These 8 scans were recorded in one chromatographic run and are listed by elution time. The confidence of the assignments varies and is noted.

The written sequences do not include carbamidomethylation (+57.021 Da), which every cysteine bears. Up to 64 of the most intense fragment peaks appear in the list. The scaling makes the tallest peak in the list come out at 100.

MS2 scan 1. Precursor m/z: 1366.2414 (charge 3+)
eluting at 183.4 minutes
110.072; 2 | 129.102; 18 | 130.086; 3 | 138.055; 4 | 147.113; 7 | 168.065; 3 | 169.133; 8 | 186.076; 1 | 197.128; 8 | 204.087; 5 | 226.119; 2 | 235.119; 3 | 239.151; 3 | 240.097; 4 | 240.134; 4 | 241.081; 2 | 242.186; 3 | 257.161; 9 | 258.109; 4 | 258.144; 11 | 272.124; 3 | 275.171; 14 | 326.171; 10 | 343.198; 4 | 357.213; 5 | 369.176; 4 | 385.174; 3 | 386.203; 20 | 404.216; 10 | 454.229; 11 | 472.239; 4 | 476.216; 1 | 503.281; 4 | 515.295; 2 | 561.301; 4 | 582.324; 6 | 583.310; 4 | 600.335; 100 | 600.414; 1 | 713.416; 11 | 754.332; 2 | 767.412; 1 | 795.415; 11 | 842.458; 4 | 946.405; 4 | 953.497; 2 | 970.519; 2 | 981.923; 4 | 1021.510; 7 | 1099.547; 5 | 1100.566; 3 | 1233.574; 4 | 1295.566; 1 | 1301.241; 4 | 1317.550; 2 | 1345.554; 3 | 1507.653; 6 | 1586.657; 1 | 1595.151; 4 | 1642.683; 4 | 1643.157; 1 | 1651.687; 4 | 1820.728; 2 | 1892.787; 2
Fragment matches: imm(H) = 110.072; y1-H2O = 129.102; y1-NH3 = 130.086; y1 = 147.113; int PV-CO = 169.133; int PV = 197.128; int PH = 235.119; int EQ-H2O = 240.097; b2 = 242.186; y2-H2O = 257.161; int EQ = 258.109; y2-NH3 = 258.144; int EAA = 272.124; y2 = 275.171; int PVE = 326.171; b3 = 357.213; y3-H2O = 386.203; y3 = 404.216; int PVEQ = 454.229; y4 = 503.281; b5 = 561.301; y5-H2O = 582.324; y5-NH3 = 583.310; y5 = 600.335; y6 = 713.416; b13++ = 754.332; b7 = 795.415; y7 = 842.458; y8-NH3 = 953.497; y8 = 970.519; b9 = 1021.510; y9 = 1099.547; b11 = 1233.574; b13 = 1507.653; y28-NH3++ = 1643.157
Likeliest peptide: LKN(deam)GFPHPEPDCNPS(ph)EAAS(ph)EESNSEIEQEIPVEQK - good, 90%
Formula: C166H256N44O71P2S

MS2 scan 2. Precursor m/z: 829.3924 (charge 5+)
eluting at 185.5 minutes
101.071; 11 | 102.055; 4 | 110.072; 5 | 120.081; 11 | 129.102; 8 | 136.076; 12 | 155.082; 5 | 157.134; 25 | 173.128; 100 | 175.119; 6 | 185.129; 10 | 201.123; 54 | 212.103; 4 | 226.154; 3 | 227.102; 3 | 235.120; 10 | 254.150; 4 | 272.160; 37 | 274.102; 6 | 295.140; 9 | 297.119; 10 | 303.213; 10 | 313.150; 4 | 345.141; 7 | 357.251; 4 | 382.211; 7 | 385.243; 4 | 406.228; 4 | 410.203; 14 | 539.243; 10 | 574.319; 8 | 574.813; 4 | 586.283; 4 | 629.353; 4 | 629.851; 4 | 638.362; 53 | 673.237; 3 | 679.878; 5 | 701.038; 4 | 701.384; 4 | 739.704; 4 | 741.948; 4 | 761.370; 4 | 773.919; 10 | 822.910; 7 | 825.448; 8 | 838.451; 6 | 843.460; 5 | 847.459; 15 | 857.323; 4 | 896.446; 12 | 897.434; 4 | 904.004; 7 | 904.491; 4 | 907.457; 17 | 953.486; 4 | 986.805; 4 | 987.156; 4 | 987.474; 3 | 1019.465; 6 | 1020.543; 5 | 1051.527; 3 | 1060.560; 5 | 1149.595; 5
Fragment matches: imm(Q) = 101.071; imm(H) = 110.072; imm(F) = 120.081; y1-H2O = 129.102; imm(Y) = 136.076; int PG = 155.082; int AI-CO = 157.134; a2 = 173.128; int AI = 185.129; b2 = 201.123; int PGG = 212.103; int PH = 235.120; b3-H2O = 254.150; b3 = 272.160; int SDA = 274.102; y2 = 303.213; int PGGT = 313.150; int SDAA = 345.141; a4 = 357.251; b4 = 385.243; y11-H2O++ = 629.353; y11-NH3++ = 629.851; y11++ = 638.362; int PHDYC = 673.237; y12-H3PO4++ = 679.878; y20+++ = 739.704; y14-H3PO4++ = 773.919; y14++ = 822.910; y15-H3PO4++ = 847.459; y15++ = 896.446; y16-H3PO4++ = 904.004; b10-NH3 = 953.486; b20-H3PO4++ = 1019.465; y19-H2O++ = 1051.527
Likeliest peptide: TVAISDAAQLPHDYCTT(ph)PGGTLFSTT(ph)PGGTRIIYDRK at M+2 - speculative, 35%; TVAIS(ph)DAAQLPHDYCTTPGGTLFSTT(ph)PGGTRIIYDRK at M+2 - speculative, 15%; TVAISDAAQLPHDYCT(ph)TPGGTLFSTT(ph)PGGTRIIYDRK at M+2 - speculative, 10%; TVAISDAAQLPHDYCTTPGGT(ph)LFSTT(ph)PGGTRIIYDRK at M+2 - speculative, 10%; none of these - speculative, 30%

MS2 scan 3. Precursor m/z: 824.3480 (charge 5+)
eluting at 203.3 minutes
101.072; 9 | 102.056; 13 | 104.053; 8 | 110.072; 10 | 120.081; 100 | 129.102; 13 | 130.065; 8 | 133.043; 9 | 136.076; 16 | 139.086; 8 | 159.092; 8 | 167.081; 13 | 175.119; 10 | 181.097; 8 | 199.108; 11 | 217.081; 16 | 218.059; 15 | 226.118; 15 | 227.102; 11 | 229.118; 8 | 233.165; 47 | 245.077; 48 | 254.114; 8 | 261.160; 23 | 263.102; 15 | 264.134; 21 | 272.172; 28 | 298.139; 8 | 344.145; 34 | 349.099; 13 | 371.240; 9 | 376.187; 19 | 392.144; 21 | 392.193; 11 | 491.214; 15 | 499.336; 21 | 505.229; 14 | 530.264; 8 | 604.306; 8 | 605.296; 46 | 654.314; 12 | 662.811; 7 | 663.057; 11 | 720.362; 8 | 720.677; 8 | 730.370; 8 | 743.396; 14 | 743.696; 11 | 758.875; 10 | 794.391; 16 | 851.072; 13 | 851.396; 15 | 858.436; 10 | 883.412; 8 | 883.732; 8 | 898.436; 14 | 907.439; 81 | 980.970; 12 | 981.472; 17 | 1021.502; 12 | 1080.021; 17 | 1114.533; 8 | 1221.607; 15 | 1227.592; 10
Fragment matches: imm(Q) = 101.072; imm(E) = 102.056; imm(M) = 104.053; imm(H) = 110.072; imm(F) = 120.081; imm(C(cam)) = 133.043; imm(Y) = 136.076; y1 = 175.119; int PT-H2O = 181.097; int PT = 199.108; int DE-CO = 217.081; int GC = 218.059; int PQ = 226.118; int PE = 227.102; int EV = 229.118; a2 = 233.165; int DE = 245.077; b2 = 261.160; int FD = 263.102; y2 = 272.172; int PEA = 298.139; int DEV = 344.145; int MGC = 349.099; y3 = 371.240; b3 = 376.187; int FDE = 392.144; int FDEV = 491.214; y4 = 499.336; b4 = 505.229; b5 = 604.306; y16+++ = 605.296; y17+++ = 654.314; y19+++ = 720.362; y12++ = 730.370; y6 = 743.396; y13++ = 758.875; y14++ = 794.391; y7 = 858.436; y23+++ = 883.412; y16-H2O++ = 898.436; y16++ = 907.439; y17++ = 980.970; y17++ isotope = 981.472; y8 = 1021.502; y19++ = 1080.021; y20-H3PO4++ = 1114.533; y10 = 1221.607
Likeliest peptide: IFDEVMGCFSDS(ph)PPQS(ph)PTFPEAGHTSLYDEDKVPR at M+2 - fair, 70%; IFDEVMGCFS(ph)DSPPQS(ph)PTFPEAGHTSLYDEDKVPR at M+2 - speculative, 20%; IFDEVMGCFS(ph)DSPPQ(deam)S(ph)PTFPEAGHTSLYDEDKVPR at M+1 - speculative, 5%

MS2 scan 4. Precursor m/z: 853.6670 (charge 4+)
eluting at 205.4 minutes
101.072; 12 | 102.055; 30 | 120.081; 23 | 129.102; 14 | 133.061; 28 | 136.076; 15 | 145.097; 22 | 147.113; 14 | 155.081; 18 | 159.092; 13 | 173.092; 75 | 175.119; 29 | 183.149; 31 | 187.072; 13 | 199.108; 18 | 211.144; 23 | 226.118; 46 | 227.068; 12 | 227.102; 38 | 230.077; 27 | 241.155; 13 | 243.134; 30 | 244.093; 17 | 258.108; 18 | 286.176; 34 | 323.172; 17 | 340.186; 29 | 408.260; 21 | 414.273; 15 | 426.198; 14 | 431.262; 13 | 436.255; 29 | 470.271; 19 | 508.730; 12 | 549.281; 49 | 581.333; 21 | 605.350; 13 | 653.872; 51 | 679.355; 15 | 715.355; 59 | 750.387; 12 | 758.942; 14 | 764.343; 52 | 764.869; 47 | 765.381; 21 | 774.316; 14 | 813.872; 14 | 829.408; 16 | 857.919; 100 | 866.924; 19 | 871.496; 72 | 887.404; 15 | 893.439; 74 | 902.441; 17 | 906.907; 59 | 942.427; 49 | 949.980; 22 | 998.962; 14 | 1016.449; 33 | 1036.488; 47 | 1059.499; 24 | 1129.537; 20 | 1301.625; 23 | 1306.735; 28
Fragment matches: imm(E) = 102.055; imm(F) = 120.081; a2 = 145.097; b2-H2O = 155.081; b2 = 173.092; y1 = 175.119; int LP-CO = 183.149; int GE = 187.072; int PT = 199.108; int LP = 211.144; int PGA = 226.118; int EL = 243.134; int AGE = 258.108; b3 = 286.176; y5 = 549.281; b8 = 715.355; y14++ = 764.343; y15++ = 813.872; y16-H3PO4++ = 829.408; y17-H3PO4++ = 857.919; y18-H3PO4++ = 893.439; y17++ = 906.907; y18++ = 942.427; y19-H3PO4++ = 949.980; y19++ = 998.962; y10 = 1036.488; b12 = 1059.499; b14 = 1301.625
Likeliest peptide: TALPTSGSSAGELELLAGEVPARS(ph)PGAFDMSGVR at M+1 - good, 90%
Formula: C142H233N40O53PS

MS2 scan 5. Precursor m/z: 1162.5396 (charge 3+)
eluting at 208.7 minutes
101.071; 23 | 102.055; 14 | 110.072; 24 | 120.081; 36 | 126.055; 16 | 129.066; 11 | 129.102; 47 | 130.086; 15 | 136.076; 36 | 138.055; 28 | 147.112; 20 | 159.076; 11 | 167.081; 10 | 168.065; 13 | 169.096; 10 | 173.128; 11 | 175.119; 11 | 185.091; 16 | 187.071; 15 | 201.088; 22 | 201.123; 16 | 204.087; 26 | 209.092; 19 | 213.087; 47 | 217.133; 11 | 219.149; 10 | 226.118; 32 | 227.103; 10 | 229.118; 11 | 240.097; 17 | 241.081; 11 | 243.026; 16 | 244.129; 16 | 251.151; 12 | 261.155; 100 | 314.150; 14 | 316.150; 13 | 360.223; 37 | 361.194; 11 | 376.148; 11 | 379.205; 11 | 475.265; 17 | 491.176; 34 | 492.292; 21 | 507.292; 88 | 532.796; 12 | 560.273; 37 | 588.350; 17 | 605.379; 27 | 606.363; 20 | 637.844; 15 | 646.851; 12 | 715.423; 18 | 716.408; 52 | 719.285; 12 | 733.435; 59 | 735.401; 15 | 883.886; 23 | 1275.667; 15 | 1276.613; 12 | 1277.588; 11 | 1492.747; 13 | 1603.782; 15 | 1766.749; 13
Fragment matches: a1 = 101.071; imm(E) = 102.055; imm(H) = 110.072; imm(F) = 120.081; y1-H2O = 129.102; y1-NH3 = 130.086; imm(Y) = 136.076; y1 = 147.112; int DA-CO = 159.076; int SL-CO = 173.128; int PD-CO = 185.091; int DA = 187.071; int AE = 201.088; int SL = 201.123; int PD = 213.087; int QP = 226.118; int LD = 229.118; y2-NH3 = 244.129; int IH = 251.151; y2 = 261.155; int SLD = 316.150; y3 = 360.223; int PDY = 376.148; int HIQ = 379.205; b4-NH3 = 475.265; int PDYD = 491.176; b4 = 492.292; y4 = 507.292; b9++ = 532.796; int PFSLD = 560.273; b5-NH3 = 588.350; b5 = 605.379; y5 = 606.363; b11-H2O++ = 637.844; b11++ = 646.851; b6-H2O = 715.423; b6-NH3 = 716.408; int PDYDLD = 719.285; b6 = 733.435; y6 = 735.401; y15-H3PO4++ = 883.886; b11-NH3 = 1275.667; y11-H3PO4 = 1276.613
Likeliest peptide: QLIHIQPFSLDAEQPDYDLDS(ph)EDEVFVNK at M+1 - good, 90%
Formula: C152H227N36O56P

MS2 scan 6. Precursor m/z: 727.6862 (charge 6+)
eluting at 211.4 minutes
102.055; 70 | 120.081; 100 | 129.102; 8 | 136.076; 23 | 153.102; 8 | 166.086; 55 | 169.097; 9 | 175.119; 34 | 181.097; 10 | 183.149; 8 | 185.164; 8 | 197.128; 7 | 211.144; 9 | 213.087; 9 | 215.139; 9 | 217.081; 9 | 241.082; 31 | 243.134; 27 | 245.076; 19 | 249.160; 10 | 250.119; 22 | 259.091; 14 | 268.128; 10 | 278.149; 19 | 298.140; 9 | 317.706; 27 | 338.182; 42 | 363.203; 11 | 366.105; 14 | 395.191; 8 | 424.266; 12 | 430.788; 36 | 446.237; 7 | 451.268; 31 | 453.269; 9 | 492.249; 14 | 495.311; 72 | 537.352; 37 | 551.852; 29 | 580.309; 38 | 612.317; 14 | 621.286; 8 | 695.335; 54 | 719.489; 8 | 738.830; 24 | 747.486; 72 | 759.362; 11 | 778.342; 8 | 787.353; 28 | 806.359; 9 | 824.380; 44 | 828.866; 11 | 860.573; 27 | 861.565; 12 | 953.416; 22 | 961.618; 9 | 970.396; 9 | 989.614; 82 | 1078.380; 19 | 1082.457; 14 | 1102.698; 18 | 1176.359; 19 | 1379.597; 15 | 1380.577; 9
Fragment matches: imm(E) = 102.055; imm(Y) = 136.076; int PA = 169.097; y1 = 175.119; int LP-CO = 183.149; int LP = 211.144; int LE-CO = 215.139; int ES = 217.081; int EE-H2O = 241.082; int LE = 243.134; int ED = 245.076; int EE = 259.091; int PAE = 298.140; b6++ = 317.706; y2 = 338.182; int PPPA = 363.203; int PST(ph) = 366.105; int PPAE = 395.191; b4 = 424.266; b8++ = 430.788; y3 = 451.268; int PLLE = 453.269; int PPPAE = 492.249; b9++ = 495.311; b5 = 537.352; b10++ = 551.852; y4 = 580.309; int PPPAEE = 621.286; y5 = 695.335; a7 = 719.489; y12++ = 738.830; b7 = 747.486; y13-H2O++ = 778.342; y13++ = 787.353; y6 = 824.380; y14-H3PO4++ = 828.866; b8 = 860.573; y7 = 953.416; a9 = 961.618; b9 = 989.614; y8 = 1082.457; b10 = 1102.698; y11 = 1379.597
Likeliest peptide: RPAVLPLLELVGESGNNTSTDGSLPST(ph)PPPAEEEEDELYR at M+2 - speculative, 25%; RPAVLPLLELVGES(ph)GNNTSTDGSLPSTPPPAEEEEDELYR at M+2 - speculative, 15%; RPAVLPLLELVGESGNNTS(ph)TDGSLPSTPPPAEEEEDELYR at M+2 - speculative, 15%; RPAVLPLLELVGESGNNTSTDGS(ph)LPSTPPPAEEEEDELYR at M+2 - speculative, 10%; none of these - speculative, 35%

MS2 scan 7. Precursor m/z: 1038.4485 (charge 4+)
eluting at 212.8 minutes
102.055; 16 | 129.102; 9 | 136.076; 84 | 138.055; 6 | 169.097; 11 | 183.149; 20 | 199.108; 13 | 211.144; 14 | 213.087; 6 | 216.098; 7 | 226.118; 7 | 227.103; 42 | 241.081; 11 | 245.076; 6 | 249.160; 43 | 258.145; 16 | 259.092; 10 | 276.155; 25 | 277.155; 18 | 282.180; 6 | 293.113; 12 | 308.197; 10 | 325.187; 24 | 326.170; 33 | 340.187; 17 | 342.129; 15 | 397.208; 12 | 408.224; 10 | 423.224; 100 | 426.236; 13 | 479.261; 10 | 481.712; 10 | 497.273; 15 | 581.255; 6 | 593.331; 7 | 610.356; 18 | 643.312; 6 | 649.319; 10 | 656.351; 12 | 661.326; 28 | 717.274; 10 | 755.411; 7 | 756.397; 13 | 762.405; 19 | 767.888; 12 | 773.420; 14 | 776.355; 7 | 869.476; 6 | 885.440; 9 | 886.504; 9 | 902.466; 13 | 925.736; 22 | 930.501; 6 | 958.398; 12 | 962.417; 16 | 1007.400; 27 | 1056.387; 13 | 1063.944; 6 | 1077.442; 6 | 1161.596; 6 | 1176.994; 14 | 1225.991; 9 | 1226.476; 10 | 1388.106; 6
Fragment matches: imm(E) = 102.055; y1-H2O = 129.102; imm(Y) = 136.076; a2 = 249.160; y2-H2O = 258.145; y2 = 276.155; b2 = 277.155; int LPA = 282.180; int PPL = 308.197; int PLN = 325.187; int PLD = 326.170; int PEL = 340.187; int DPE = 342.129; int PALD = 397.208; int PPLD = 423.224; int PLNT = 426.236; y9++ = 481.712; int PLNTA = 497.273; int PLNTAL = 610.356; y6-H2O = 643.312; int PPLDPE = 649.319; y6 = 661.326; y14-H3PO4++ = 717.274; b7-H2O = 755.411; b7-NH3 = 756.397; b7 = 773.420; y7 = 776.355; b8-NH3 = 869.476; b8 = 886.504; y9 = 962.417; y20-H3PO4++ = 1056.387; y10 = 1077.442
Likeliest peptide: YLPLNTALYEPPLDPELPALDS(ph)DGDS(ph)DDGEDGRGDEK at M+2 - good, 90%
Formula: C171H260N42O74P2

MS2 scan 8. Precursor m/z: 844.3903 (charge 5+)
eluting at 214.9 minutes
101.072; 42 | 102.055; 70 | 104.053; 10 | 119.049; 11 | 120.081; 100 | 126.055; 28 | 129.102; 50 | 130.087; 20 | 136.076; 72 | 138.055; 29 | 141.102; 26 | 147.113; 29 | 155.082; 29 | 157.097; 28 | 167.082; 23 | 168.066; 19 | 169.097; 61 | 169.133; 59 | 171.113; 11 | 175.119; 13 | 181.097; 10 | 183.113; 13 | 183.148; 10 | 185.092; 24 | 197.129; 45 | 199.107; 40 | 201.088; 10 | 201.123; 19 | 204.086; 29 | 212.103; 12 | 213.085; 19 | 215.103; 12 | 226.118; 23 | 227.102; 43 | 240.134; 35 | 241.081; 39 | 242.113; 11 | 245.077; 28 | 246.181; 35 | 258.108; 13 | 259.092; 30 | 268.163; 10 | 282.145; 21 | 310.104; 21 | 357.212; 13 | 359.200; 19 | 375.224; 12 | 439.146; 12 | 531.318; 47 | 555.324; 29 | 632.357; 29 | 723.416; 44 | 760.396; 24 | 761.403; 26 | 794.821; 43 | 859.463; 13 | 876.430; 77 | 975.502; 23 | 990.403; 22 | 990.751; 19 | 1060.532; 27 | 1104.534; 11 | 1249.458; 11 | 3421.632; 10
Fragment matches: imm(Q) = 101.072; imm(E) = 102.055; imm(F) = 120.081; y1-H2O = 129.102; y1-NH3 = 130.087; y1 = 147.113; y2 = 246.181; int GEA = 258.108; y3-H2O = 357.212; y3 = 375.224; y5 = 531.318; y6 = 632.357; b7 = 760.396; y7 = 761.403; b8 = 859.463; y8 = 876.430; y9 = 975.502; b10 = 1060.532; y10 = 1104.534
Likeliest peptide: FKVQGEAVSNIQENTQT(ph)PTVQEESEEEEVDETGVEVK at M+2 - tentative, 40%; FKVQGEAVSNIQENTQTPTVQEES(ph)EEEEVDETGVEVK at M+2 - speculative, 15%; FKVQGEAVSNIQENT(ph)QTPTVQEESEEEEVDETGVEVK at M+2 - speculative, 10%; FKVQGEAVS(ph)NIQENTQTPTVQEESEEEEVDETGVEVK at M+2 - speculative, 10%; none of these - speculative, 25%

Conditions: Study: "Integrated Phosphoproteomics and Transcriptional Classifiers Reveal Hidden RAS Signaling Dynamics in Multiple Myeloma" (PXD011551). Origin (species): Homo sapiens. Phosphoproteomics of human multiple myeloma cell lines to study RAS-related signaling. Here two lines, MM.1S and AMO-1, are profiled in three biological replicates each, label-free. Recorded for this sample: health: multiple myeloma; strain: AMO-1; extract: phosphopeptide enrichment (Fe3+-IMAC). Digestion protease: trypsin. The fragmentation method was HCD, and the measurements were made on Q Exactive Plus.